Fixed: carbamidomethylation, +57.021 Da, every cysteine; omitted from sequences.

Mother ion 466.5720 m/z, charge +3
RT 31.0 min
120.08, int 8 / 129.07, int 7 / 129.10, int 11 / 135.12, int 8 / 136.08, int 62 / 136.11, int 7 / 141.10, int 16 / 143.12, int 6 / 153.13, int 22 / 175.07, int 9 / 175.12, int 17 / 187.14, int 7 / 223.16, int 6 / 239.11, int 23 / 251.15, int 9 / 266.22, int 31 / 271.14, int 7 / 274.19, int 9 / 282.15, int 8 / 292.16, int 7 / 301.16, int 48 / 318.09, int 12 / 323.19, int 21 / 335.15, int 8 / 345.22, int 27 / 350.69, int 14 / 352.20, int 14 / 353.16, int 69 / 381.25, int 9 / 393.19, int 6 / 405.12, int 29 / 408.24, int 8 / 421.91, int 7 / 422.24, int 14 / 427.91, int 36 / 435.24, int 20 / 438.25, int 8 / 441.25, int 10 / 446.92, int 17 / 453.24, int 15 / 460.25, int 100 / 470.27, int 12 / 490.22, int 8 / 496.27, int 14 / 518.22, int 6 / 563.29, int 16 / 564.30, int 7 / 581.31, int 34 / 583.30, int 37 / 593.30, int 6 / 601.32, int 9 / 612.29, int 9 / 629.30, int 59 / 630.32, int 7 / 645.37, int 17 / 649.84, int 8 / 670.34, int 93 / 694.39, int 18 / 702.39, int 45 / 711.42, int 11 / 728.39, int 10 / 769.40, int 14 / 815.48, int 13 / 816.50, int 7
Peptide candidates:
#1 TNHIYVSSDDIK(+6.02) [0.99]
Modifications: a heavy SILAC label on K12; Precursor error: +0.8 ppm; Backbone bonds with an ion: 8 of 11; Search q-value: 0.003; Residues whose order the peaks leave open: T1-H3, I4-Y5
Peak identities:
* 135.12 = y1-H2O
* 136.08 = imm Y
* 136.11 = y1-NH3
* 153.13 = y1
* 266.22 = y2
* 292.16 = y5^2
* 318.09 = SDD internal
* 335.15 = b3-H2O
* 353.16 = b3
* 381.25 = y3
* 405.12 = SSDD internal
* 496.27 = y4
* 583.30 = y5
* 601.32 = a5
* 629.30 = b5
* 670.34 = y6
* 769.40 = y7

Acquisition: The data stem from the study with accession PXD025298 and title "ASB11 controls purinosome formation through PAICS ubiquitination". The sample is from Homo sapiens. Conditions of this sample: material: kidney cells; treatment: proteasome inhibitor MG132; dose: 1 mM; time: 16 hours; medium: SILAC DMEM with 10% dialyzed fetal bovine serum; extract: K-ε-GG ubiquitin remnant peptide enrichment; method: SILAC (heavy Arg10/Lys6 vs light), Orbitrap Elite; silac mix: ASB11 overexpression (heavy) vs empty vector (light). Proteins were proteolysed with trypsin. Method used for fragmentation: HCD.